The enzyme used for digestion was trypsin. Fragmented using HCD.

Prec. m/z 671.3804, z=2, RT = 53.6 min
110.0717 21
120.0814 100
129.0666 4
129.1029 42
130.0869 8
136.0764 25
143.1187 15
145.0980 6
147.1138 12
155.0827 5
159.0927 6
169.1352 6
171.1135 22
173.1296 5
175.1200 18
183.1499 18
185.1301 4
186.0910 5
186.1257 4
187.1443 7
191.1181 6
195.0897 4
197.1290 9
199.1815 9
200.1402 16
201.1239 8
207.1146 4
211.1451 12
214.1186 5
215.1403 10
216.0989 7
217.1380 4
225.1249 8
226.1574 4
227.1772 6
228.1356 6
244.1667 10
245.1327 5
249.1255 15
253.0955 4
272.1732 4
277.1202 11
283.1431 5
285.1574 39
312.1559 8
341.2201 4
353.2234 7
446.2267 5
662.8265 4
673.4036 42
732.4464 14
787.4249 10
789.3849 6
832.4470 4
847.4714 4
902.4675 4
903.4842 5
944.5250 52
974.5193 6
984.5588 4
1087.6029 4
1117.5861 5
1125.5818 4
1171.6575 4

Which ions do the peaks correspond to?
175.1200 y1 +R
272.1732 y2 +P
732.4464 y6
847.4714 y7 +D
944.5250 y8 +P
1171.6575 y10 +NI
171.1135 b2 +AV
285.1574 b3 +N
143.1187 a2
312.1559 int(PDV)
136.0764 Imm-Y

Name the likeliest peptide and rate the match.
AVNIPDVVVYPR, 0.99

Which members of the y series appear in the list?
y1, y2, y6, y7, y8 and y10.

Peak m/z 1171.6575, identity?
Peak at m/z 1171.6575, assigned y10: the last 10 residues (NIPDVVVYPR), charge 1+.

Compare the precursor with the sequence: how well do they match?
Computed m/z 671.3799, giving +0.8 ppm error.